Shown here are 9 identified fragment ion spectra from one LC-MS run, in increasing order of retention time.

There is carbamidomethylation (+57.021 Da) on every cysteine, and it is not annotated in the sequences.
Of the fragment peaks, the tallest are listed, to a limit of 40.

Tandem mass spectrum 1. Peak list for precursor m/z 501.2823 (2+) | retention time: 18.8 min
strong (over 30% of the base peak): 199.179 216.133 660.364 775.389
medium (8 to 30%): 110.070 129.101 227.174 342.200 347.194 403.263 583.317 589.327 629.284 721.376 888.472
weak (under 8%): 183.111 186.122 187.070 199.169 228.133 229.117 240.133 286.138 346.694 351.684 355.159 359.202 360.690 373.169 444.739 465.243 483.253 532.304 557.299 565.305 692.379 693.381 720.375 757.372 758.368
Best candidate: IIDQGAGISK [probable, 90%]
Theoretical neutral mass: 1000.5553 Da
Marked peaks:
129.101 → y1-H2O
199.179 → a2
216.133 → y2-H2O
227.174 → b2
229.117 → internal ID
342.200 → b3
444.739 → y9^2
532.304 → y6
660.364 → y7
757.372 → y8-H2O
758.368 → y8-NH3
775.389 → y8
888.472 → y9

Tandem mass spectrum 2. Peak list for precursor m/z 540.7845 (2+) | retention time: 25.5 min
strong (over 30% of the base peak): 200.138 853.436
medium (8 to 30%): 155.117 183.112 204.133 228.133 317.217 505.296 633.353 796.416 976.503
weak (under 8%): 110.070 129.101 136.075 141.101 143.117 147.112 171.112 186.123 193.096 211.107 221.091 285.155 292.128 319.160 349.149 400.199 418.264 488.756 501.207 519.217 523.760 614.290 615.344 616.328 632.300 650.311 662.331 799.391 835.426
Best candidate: NIGYQSTLGK [secure, 99%]
Theoretical neutral mass: 1079.5611 Da
Marked peaks:
129.101 → y1-H2O
136.075 → Y immonium
143.117 → internal IG-CO
147.112 → y1
171.112 → internal IG
186.123 → y2-H2O
193.096 → internal GY-CO
200.138 → a2
204.133 → y2
211.107 → b2-NH3
221.091 → internal GY
228.133 → b2
285.155 → b3
292.128 → internal YQ
317.217 → y3
349.149 → internal GYQ
418.264 → y4
505.296 → y5
615.344 → y6-H2O
616.328 → y6-NH3
633.353 → y6
796.416 → y7
835.426 → y8-H2O
853.436 → y8

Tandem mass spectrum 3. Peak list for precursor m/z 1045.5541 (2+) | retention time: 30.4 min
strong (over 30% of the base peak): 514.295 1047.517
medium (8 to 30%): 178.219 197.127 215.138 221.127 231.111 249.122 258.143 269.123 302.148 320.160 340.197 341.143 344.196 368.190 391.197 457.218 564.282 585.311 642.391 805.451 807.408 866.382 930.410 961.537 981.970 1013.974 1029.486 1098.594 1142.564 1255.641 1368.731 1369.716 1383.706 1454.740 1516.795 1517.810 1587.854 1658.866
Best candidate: FTIAAAFGNVHGVYKPGNVK [probable, 90%]
Theoretical neutral mass: 2089.1109 Da
Marked peaks:
221.127 → a2
231.111 → b2-H2O
249.122 → b2
269.123 → internal PGN
320.160 → internal GVY
344.196 → b3-H2O
368.190 → internal PGNV
457.218 → internal HGVY
514.295 → y5
642.391 → y6
805.451 → y7
961.537 → y9
1098.594 → y10
1368.731 → y13

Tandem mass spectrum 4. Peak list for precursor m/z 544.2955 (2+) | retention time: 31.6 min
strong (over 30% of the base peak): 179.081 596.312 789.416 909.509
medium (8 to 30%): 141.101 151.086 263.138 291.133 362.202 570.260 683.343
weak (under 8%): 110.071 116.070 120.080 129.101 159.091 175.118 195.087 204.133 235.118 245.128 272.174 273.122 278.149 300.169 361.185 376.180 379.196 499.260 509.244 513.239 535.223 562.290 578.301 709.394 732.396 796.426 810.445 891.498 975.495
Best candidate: KYSHTINPK [probable, 85%]; none of these [outside chance, 15%]
Theoretical neutral mass: 1086.5822 Da
Marked peaks:
110.071 → H immonium
129.101 → y1-H2O
361.185 → b3-H2O
379.196 → b3
709.394 → y6
796.426 → y7

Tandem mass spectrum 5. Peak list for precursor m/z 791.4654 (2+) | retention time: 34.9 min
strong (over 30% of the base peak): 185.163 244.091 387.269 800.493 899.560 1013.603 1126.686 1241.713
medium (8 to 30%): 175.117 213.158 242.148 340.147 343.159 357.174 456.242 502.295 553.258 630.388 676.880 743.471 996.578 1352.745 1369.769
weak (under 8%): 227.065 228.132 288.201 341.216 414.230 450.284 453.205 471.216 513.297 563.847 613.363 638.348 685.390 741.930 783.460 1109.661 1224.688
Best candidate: VLQDLNVGIKDVIR [secure, 99%]
Theoretical neutral mass: 1580.9250 Da
Marked peaks:
175.117 → y1
185.163 → a2
213.158 → b2
228.132 → internal LN
242.148 → internal LQ
244.091 → internal QD
288.201 → y2
341.216 → b3
343.159 → internal DLN
357.174 → internal LQD
387.269 → y3
414.230 → internal GIKD
450.284 → y8^2
456.242 → b4
471.216 → internal QDLN
502.295 → y4
563.847 → y10^2
613.363 → y5-NH3
630.388 → y5
676.880 → y12-NH3^2
685.390 → y12^2
741.930 → y13^2
743.471 → y6
783.460 → y7-NH3
800.493 → y7
899.560 → y8
996.578 → y9-NH3
1013.603 → y9
1109.661 → y10-NH3
1126.686 → y10
1224.688 → y11-NH3
1241.713 → y11
1352.745 → y12-NH3
1369.769 → y12

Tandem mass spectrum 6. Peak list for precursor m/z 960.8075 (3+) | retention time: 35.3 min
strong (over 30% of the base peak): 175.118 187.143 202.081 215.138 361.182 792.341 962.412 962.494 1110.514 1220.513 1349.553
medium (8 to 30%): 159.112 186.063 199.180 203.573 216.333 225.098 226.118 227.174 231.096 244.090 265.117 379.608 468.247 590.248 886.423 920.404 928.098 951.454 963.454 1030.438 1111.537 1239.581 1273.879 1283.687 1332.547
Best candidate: TISDLKDKIAFSVIEGDQQTTNDADR [probable, 90%]
Theoretical neutral mass: 2879.4149 Da
Marked peaks:
175.118 → y1
187.143 → a2
215.138 → b2
244.090 → internal DQ
361.182 → y3
590.248 → y5
792.341 → y7
920.404 → y8
1220.513 → y11
1349.553 → y12

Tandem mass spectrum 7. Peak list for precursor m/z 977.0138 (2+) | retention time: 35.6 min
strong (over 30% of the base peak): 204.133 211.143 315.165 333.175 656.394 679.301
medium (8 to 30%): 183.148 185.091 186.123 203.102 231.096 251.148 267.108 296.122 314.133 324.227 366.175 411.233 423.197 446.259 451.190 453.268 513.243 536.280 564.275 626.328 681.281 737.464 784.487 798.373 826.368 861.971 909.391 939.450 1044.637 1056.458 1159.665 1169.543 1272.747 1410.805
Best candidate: TEPSEHLDFIKPLLEGK [secure, 99%]
Theoretical neutral mass: 1952.0255 Da
Marked peaks:
183.148 → internal PL-CO
185.091 → internal PS
186.123 → y2-H2O
203.102 → a2
204.133 → y2
211.143 → internal PL
231.096 → b2
251.148 → internal HL
267.108 → internal EH
296.122 → internal EPS-H2O
314.133 → internal EPS
315.165 → y3-H2O
324.227 → internal PLL
333.175 → y3
366.175 → internal HLD
446.259 → y4
451.190 → internal PSEH
453.268 → internal PLLE
513.243 → internal HLDF
564.275 → internal PSEHL
656.394 → y6
679.301 → internal PSEHLD
681.281 → b6
784.487 → y7
861.971 → y15^2
909.391 → b8
1044.637 → y9
1056.458 → b9
1159.665 → y10
1169.543 → b10
1272.747 → y11

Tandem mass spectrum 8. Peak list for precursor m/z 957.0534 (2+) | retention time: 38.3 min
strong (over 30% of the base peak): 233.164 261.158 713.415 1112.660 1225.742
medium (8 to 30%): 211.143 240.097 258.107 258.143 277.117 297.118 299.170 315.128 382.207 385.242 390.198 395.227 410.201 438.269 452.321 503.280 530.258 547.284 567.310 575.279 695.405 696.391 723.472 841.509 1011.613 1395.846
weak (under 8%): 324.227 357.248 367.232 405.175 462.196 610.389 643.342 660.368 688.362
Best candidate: LFEQGIITGIKPILNEK [secure, 99%]
Theoretical neutral mass: 1912.1033 Da
Marked peaks:
211.143 → internal PI
233.164 → a2
240.097 → internal EQ-H2O
258.107 → internal EQ
258.143 → y2-H2O
261.158 → b2
277.117 → internal FE
297.118 → internal EQG-H2O
299.170 → internal QGI
315.128 → internal EQG
324.227 → internal PIL
385.242 → internal GIIT
390.198 → b3
405.175 → internal FEQ
438.269 → internal PILN
452.321 → internal IKPI
462.196 → internal FEQG
503.280 → y4
547.284 → a5
567.310 → internal PILNE
575.279 → b5
660.368 → a6
688.362 → b6
695.405 → y6-H2O
696.391 → y6-NH3
713.415 → y6
841.509 → y7
1011.613 → y9
1112.660 → y10
1225.742 → y11
1395.846 → y13

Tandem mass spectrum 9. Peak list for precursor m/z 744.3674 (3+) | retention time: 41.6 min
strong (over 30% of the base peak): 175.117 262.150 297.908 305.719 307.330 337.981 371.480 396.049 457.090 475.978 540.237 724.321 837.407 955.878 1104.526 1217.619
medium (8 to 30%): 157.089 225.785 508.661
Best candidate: IHNPDLDIEGLLLTM[Oxidation]YDSR [probable, 90%]
Theoretical neutral mass: 2230.0940 Da
Marked peaks:
175.117 → y1
262.150 → y2
540.237 → y4
724.321 → y6-CH4SO
837.407 → y7-CH4SO
1104.526 → b10
1217.619 → b11

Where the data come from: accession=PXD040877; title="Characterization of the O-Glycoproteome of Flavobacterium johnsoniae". The sample material stems from Flavobacterium johnsoniae UW101. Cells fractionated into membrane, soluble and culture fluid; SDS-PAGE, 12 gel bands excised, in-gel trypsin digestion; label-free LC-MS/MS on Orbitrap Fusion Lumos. Sample conditions: strain: UW101; material: soluble fraction; extract: SDS-PAGE gel bands, trypsin digest. Digestion enzyme: trypsin. What were the spectra measured on? Orbitrap Fusion Lumos.